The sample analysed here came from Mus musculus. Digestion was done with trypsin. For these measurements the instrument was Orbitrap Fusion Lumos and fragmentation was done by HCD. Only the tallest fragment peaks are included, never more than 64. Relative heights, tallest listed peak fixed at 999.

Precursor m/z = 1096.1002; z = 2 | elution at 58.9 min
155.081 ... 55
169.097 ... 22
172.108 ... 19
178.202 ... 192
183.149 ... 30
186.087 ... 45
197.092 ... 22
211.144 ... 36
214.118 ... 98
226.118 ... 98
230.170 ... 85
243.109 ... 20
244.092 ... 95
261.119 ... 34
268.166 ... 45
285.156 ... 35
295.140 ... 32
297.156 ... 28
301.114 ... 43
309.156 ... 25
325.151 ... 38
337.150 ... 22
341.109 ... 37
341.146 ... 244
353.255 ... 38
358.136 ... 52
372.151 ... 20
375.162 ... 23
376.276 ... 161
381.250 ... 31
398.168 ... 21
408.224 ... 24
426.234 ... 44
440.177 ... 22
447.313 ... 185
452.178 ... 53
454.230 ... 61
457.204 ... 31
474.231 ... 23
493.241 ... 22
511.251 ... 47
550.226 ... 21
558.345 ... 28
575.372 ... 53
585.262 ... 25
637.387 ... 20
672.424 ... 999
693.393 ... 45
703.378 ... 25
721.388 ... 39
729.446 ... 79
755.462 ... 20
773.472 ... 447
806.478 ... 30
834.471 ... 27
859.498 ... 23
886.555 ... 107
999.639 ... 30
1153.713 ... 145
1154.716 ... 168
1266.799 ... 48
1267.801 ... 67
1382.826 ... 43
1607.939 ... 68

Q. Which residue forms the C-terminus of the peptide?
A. Lysine, K.

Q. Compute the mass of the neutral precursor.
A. 2190.186 Da = 2 × (m/z − 1.00728).

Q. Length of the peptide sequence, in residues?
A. It has 20 residues.

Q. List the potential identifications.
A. {"VNAGDQPGADLGPLITPQAK(tmt)": "very strong"}

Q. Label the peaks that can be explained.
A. y(1) = 376.276; y(2) = 447.313; y(3) = 575.372; y(4) = 672.424; y(5) = 773.472; y(6) = 886.555; y(7) = 999.639; y(9) = 1153.713; y(10) = 1266.799; b(2) = 214.118; b(3) = 285.156; b(5) = 457.204; b(6) = 585.262; y(3)-NH3 = 558.345; y(5)-H2O = 755.462; b(2)-NH3 = 197.092; b(4)-NH3 = 325.151; b(5)-NH3 = 440.177; int. PG = 155.081; int. PL-CO = 183.149; int. NA = 186.087; int. PL = 211.144; int. QP = 226.118; int. NAG = 243.109; int. DQ = 244.092; int. LGP = 268.166; int. PQA = 297.156; int. GDQ = 301.114; int. DQP = 341.146; int. NAGD = 358.136; int. AGDQ = 372.151; int. LGPL = 381.250; int. GDQP = 398.168; int. PGADL = 454.230; int. PGADLG = 511.251; intact tag = 230.170; y(9) iso1 = 1154.716; y(10) iso1 = 1267.801

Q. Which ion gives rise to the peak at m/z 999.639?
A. The identity of the m/z 999.639 peak is y(7): the last 7 residues (LITPQAK), charge 1+.

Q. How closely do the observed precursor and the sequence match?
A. Theoretical m/z = 1096.0996, thus error = +0.5 ppm.